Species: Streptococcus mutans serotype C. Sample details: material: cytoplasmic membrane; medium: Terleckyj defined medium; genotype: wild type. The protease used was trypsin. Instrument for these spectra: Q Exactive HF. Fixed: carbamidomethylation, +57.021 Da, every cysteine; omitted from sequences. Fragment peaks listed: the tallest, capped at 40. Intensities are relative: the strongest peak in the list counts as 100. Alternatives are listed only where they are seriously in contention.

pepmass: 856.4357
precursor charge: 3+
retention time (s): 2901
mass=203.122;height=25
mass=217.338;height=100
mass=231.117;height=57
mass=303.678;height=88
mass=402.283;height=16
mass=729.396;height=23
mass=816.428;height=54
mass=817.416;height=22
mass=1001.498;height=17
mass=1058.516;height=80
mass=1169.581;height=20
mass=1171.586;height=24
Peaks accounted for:
ion	m/z
y3	402.28
y6	729.40
y7	816.43
y9	1001.50
y10	1058.52
y11	1171.59
b2	231.12
a2	203.12
Assignment: VMAPNDPDRTVTVIGNASPDDKVR, good, 90%
Theoretical neutral mass: 2566.2809 Da; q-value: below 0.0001; From protein: DNA-directed RNA polymerase subunit beta (rpoB, Q8DS46); Residues: 355-378; Observed mass: 2566.285 Da